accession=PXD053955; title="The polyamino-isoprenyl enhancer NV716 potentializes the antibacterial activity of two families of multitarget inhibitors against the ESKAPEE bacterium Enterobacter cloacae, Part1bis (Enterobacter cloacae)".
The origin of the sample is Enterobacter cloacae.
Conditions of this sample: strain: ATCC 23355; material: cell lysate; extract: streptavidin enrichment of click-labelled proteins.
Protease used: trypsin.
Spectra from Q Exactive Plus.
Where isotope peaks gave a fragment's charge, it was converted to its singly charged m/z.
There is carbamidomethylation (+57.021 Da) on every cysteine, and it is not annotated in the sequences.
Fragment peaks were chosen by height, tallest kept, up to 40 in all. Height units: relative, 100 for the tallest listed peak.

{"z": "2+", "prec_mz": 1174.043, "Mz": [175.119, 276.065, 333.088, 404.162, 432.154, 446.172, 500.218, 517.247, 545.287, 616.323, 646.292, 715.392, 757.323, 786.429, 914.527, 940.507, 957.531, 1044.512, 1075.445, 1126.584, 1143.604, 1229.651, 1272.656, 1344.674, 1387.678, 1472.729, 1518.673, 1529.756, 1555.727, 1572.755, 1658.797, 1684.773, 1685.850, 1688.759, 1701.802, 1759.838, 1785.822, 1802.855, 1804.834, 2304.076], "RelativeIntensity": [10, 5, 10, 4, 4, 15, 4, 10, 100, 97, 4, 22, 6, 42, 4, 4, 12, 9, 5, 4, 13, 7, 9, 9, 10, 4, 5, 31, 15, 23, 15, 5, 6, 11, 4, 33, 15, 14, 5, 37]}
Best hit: LGCDVTEGQDEWK(+43.01)AVAPSWR
How sure: highly likely
Modifications: carbamylation on K13
Calculated mass: 2346.0699 Da
Bond coverage: 13 of 19
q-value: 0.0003
Measured neutral mass: 2346.071 Da
Order not fixed by the main ion series: L1-D4, G8-Q9, P17-W19
Assigned peaks:
y4: 545.287
y5: 616.323
y7: 786.429
y13: 1572.755
y6: 715.392
y15-17: 1785.822
y13-17: 1555.727
b4: 446.172
y15: 1802.855
y9: 1143.604
y8: 957.531
internal-GCD: 333.088
y11: 1387.678
y1: 175.119
y10: 1272.656
b7-18: 757.323
b10: 1075.445
y14-17: 1684.773
internal-CD: 276.065
b6: 646.292
y14: 1701.802
y9-17: 1126.584
internal-GCDV: 432.154
y8-17: 940.507